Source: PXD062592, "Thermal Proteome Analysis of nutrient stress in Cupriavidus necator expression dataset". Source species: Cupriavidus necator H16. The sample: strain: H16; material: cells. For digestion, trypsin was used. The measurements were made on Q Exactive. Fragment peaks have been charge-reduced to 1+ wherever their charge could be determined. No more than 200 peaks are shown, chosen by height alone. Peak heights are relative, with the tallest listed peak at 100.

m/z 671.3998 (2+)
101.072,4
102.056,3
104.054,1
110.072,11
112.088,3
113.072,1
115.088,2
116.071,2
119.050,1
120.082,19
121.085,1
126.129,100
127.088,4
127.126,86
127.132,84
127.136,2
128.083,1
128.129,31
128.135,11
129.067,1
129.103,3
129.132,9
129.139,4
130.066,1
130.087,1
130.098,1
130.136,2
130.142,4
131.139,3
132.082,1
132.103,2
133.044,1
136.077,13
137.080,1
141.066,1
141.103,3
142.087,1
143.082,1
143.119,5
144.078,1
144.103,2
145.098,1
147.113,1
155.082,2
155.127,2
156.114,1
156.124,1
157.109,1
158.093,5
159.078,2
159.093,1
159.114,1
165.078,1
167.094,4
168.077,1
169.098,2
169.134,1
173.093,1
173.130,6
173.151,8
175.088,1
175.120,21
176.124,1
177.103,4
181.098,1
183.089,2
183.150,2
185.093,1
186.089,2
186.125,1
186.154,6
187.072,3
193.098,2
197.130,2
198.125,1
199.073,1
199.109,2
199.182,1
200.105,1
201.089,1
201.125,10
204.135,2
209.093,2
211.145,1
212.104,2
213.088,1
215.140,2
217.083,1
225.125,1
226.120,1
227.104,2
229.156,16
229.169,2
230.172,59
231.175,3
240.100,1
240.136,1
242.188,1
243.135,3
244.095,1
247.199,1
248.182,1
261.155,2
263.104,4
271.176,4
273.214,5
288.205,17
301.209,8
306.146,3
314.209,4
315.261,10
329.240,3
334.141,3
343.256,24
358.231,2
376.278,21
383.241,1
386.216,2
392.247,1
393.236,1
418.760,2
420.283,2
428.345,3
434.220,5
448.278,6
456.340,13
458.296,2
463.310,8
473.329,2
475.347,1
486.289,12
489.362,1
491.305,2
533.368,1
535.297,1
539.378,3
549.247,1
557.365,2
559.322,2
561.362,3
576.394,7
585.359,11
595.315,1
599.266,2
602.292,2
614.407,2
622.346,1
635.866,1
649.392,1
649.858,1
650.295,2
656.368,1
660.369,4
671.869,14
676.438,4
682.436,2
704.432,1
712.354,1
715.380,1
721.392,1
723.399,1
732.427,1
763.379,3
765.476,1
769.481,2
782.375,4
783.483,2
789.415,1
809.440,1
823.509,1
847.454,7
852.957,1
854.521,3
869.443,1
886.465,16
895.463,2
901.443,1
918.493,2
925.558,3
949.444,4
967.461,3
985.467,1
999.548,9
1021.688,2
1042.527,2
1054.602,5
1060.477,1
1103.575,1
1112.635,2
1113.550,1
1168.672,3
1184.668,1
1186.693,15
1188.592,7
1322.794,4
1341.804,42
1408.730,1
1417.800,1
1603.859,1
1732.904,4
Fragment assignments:
102.06  imm E
112.09  imm R-NH3
126.13  tag reporter
127.13  tag reporter
127.13  tag reporter
127.14  tag reporter
128.13  tag reporter
128.14  tag reporter
129.13  tag reporter
129.14  tag reporter
130.14  tag reporter
130.14  tag reporter
131.14  tag reporter
157.11  y1-H2O
158.09  y1-NH3
175.12  y1
176.12  y1 isotope
230.17  tag ion
231.18  tag ion isotope
271.18  y2-NH3
288.21  y2
315.26  a1
343.26  b1
428.35  a2
456.34  b2
559.32  y5
599.27  internal PETAAE
660.37  y6
682.44  b4
765.48  b5-H2O
783.48  b5
789.42  y7
854.52  b6
869.44  y8-NH3
886.47  y8
925.56  b7
999.55  y9
1054.60  b8
1341.80  parent
Likeliest peptide: [+229.1629]-LLPETAAEIR
Match confidence: 0.99
PTMs: a TMT 6/10/11-plex tag on the N-terminus; Elemental formula: C57[13C]4H105N14[15N]O18; Precursor mass error: -1.2 ppm; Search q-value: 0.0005; Protein's organism: Cupriavidus necator; Order taken from the database: none